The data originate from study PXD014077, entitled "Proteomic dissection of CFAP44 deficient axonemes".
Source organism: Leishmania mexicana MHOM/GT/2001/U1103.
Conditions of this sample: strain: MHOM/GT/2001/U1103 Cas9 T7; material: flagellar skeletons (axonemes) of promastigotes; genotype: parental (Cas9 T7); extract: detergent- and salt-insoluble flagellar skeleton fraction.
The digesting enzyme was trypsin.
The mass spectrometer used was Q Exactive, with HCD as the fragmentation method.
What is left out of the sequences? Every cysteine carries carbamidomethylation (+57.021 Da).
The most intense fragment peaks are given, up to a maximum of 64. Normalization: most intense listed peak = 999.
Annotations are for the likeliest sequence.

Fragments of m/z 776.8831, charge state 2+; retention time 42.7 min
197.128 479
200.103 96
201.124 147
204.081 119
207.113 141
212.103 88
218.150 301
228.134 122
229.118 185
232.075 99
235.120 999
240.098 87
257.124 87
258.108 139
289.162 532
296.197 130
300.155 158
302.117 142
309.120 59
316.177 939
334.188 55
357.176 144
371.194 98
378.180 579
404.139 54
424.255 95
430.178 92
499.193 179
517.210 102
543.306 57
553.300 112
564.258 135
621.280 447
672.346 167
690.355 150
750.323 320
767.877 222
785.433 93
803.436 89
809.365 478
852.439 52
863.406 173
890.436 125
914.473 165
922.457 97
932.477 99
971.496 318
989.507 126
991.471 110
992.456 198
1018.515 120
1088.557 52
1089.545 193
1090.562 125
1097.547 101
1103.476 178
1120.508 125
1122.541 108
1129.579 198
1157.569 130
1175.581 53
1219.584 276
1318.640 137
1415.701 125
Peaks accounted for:
* 218.150 = y2 +AK
* 378.180 = y3 +C
* 564.258 = y4 +W
* 621.280 = y5 +G
* 750.323 = y6 +E
* 863.406 = y7 +I
* 992.456 = y8 +E
* 1120.508 = y9 +Q
* 1219.584 = y10 +V
* 1318.640 = y11 +V
* 1415.701 = y12 +P
* 235.120 = b2 +HP
* 334.188 = b3 +V
* 690.355 = b6 +VQE
* 803.436 = b7 +I
* 932.477 = b8 +E
* 989.507 = b9 +G
* 1175.581 = b10 +W
* 201.124 = y2-17
* 1103.476 = y9-17
* 316.177 = b3-18
* 543.306 = b5-18
* 672.346 = b6-18
* 785.433 = b7-18
* 914.473 = b8-18
* 971.496 = b9-18
* 1157.569 = b10-18
* 767.877 = parent-18^2
* 197.128 = internal PV
* 204.081 = internal CA-28
* 228.134 = internal VQ
* 232.075 = internal CA
* 240.098 = internal QE-18
* 258.108 = internal QE
* 296.197 = internal PVV
* 300.155 = internal IEG
* 357.176 = internal VQE
* 371.194 = internal QEI
* 404.139 = internal GWC
* 424.255 = internal PVVQ
* 553.300 = internal PVVQE
Best candidate: HPVVQEIEGWCAK (prob. 0.99)
Cleavages seen: 11 of 12
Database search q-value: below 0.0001
Protein: TAX-1 (LMXM_34_4390, E9B6W9)
Protein positions: 361-373
Taxon: Leishmania mexicana